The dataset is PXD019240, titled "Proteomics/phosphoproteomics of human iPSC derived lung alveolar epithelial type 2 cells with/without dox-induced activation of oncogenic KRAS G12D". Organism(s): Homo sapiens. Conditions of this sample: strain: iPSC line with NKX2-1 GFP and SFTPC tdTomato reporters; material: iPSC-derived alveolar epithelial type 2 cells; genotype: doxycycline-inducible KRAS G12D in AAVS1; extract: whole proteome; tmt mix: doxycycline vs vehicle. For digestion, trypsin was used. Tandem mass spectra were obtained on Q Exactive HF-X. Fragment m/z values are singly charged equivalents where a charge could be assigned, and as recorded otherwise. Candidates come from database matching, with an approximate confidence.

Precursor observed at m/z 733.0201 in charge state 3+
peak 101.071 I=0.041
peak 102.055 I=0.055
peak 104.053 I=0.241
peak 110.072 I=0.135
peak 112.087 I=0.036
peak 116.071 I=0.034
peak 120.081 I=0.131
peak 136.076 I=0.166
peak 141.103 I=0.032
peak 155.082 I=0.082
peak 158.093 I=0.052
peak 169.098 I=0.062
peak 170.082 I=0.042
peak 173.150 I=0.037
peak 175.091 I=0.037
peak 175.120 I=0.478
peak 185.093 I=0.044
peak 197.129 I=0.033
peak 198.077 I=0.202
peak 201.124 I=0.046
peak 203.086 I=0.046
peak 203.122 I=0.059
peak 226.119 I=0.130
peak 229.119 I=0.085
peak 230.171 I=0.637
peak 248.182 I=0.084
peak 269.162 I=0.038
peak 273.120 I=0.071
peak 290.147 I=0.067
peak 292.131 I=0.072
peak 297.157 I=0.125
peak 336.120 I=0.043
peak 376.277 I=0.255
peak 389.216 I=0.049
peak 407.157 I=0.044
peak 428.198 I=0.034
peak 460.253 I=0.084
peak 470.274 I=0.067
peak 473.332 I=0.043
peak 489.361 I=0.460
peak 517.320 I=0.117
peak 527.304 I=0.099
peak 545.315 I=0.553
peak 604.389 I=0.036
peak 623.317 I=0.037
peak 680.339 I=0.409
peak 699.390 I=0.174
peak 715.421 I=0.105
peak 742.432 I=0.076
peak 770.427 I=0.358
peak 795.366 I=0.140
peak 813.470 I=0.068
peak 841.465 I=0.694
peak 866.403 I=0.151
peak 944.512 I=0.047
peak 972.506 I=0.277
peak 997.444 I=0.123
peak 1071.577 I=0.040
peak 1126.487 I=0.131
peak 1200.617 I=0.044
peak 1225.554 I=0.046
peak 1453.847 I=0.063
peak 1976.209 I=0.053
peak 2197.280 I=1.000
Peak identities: 102.06 imm(E), 104.05 imm(M), 112.09 imm(R-NH3), 136.08 imm(Y), 155.08 internal PG, 158.09 y1-NH3, 175.09 internal AM-CO, 175.12 y1, 201.12 internal VE-CO, 203.09 internal AM, 226.12 internal PGA, 229.12 internal VE, 230.17 intact tag, 273.12 y2-NH3, 290.15 y2, 292.13 internal GYA, 297.16 internal PGAA, 336.12 internal DGY, 389.22 y3, 407.16 internal ADGY, 428.20 internal PGAAM, 460.25 y4, 517.32 a2, 527.30 b2-H2O, 545.32 b2, 623.32 y5, 680.34 y6, 699.39 b4, 742.43 a5, 770.43 b5, 795.37 y7, 813.47 a6, 841.47 b6, 866.40 y8, 944.51 a7, 972.51 b7, 997.44 y9, 1071.58 b8, 1126.49 y10, 1200.62 b9, 1225.55 y11
Assignment: (+229.16)-SK(+100.02)PGAAMVEMADGYAVDR
Assignment confidence: fairly confident, 90%
Modified residues: a TMT 6/10/11-plex tag on the N-terminus and succinylation on K2
Theoretical neutral mass: 2196.0394 Da
Precursor mass error: -0.4 ppm
Backbone bonds with an ion: 15 of 17
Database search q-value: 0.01
Protein match: Heterogeneous nuclear ribonucleoprotein L (HNRNPL, P14866)
Position in protein: 417-434
Protein's organism: Homo sapiens
Order not fixed by the main ion series: S1-K2, P3-G4